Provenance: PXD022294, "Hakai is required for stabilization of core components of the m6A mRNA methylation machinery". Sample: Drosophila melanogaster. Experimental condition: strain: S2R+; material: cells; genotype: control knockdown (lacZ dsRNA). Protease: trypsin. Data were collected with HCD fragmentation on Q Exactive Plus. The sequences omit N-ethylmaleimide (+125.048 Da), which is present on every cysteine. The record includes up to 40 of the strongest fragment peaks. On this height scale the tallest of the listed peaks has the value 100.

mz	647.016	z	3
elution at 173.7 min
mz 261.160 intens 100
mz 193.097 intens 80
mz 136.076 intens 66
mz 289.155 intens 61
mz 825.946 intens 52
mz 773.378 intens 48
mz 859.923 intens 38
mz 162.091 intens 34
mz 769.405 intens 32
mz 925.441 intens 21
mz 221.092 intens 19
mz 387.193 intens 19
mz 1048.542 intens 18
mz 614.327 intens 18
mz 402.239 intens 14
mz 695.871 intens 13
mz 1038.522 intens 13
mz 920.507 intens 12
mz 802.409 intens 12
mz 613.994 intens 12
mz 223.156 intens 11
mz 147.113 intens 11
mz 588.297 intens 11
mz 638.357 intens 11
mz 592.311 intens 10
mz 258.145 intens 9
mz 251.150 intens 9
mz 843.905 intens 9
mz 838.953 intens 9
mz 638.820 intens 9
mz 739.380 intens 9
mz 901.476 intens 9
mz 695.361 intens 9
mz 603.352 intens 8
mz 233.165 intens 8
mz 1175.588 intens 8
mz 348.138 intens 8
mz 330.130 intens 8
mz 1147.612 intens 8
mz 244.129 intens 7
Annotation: 136.076 [imm. Y] | 147.113 [y1] | 244.129 [int DK] | 258.145 [y2-H2O] | 261.160 [a2] | 289.155 [b2] | 387.193 [y7 2+] | 402.239 [b3] | 638.357 [y11 2+] | 695.871 [y12 2+] | 769.405 [y13 2+] | 773.378 [y7] | 825.946 [y14 2+] | 901.476 [y8] | 1048.542 [y9] | 1147.612 [y10]
Potential peptides:
1. [+26.0157]-VYLFDKVFKPNASQEK [80%]
2. something unlisted [20%]
Precursor neutral mass: 1938.026 Da